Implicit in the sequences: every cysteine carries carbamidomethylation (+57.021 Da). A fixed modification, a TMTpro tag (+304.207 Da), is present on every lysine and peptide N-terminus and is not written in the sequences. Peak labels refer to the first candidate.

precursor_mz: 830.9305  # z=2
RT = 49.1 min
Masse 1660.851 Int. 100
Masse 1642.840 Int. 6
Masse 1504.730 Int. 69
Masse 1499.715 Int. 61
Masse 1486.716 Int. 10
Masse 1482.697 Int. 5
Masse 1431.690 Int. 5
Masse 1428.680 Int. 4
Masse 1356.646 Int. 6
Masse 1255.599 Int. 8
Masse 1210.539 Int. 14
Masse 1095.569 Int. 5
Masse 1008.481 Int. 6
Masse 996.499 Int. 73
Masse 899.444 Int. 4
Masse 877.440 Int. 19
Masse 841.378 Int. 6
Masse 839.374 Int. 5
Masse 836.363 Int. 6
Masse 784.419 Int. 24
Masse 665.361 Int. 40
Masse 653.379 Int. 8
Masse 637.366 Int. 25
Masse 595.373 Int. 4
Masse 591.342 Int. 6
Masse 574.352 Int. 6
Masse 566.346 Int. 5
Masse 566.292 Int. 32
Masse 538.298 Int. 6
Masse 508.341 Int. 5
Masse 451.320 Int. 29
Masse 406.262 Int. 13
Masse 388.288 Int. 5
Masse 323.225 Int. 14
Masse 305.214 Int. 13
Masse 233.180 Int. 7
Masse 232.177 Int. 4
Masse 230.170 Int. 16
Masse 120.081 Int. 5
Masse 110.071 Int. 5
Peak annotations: [(1660.851, "precursor"), (996.499, "y6"), (665.361, "b3"), (566.292, "b2"), (451.320, "y1"), (637.366, "a3"), (784.419, "y4"), (877.440, "b5"), (1210.539, "b8"), (305.214, "tag ion"), (406.262, "b1"), (653.379, "y3"), (1255.599, "y8"), (538.298, "a2"), (1008.481, "b6"), (566.346, "y2"), (1095.569, "y7"), (899.444, "y5")]
Sequences that fit: {"TCVPDMSDK": "high"}
Modified residues: only the fixed ones | Calculated monoisotopic mass: 1659.8457 Da | Cleavages seen: 8 of 8 | Measured neutral mass: 1659.846 Da

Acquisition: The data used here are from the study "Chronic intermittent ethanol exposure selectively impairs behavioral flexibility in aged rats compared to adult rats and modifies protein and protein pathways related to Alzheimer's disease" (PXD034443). The sample under study is from Rattus norvegicus. Sample details: material: hippocampus; time: young adult (8 weeks old at start); tmt mix: ethanol gavage and water gavage rats; fraction: 22. enzyme=trypsin. Data were collected on Q Exactive HF.